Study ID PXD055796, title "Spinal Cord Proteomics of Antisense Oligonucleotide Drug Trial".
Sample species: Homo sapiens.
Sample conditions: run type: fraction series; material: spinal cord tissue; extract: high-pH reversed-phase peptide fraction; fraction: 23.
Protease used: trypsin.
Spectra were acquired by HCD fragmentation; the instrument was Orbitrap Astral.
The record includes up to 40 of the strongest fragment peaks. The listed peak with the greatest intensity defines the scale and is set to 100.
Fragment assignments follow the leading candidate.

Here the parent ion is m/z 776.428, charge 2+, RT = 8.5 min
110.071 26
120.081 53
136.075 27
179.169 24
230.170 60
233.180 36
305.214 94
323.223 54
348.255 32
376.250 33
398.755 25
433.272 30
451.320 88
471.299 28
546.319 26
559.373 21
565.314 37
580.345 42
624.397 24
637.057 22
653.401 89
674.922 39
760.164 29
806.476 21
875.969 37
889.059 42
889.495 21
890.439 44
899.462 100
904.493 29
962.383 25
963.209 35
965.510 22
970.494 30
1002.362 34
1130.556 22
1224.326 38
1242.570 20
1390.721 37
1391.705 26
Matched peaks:
| m/z | ion |
|---|---|
| 451.320 | y(1) +K[+304.2071] |
| 653.401 | y(3) +AM |
| 376.250 | b(1) +[+304.2071]-A |
| 433.272 | b(2) +G |
| 580.345 | b(3) +F |
| 899.462 | b(6) +FGD |
| 970.494 | b(7) +A |
| 348.255 | a(1) |
| 120.081 | F immonium |
| 305.214 | intact tag |
Plausible peptides:
- [+304.2071]-AGFFGDAMK[+304.2071] 98%
Formula: C59[13C]14H112N12[15N]4O18S
Theoretical neutral mass: 1550.8412 Da
Neutral mass: 1550.841 Da
Residues whose order the peaks leave open: F4-D6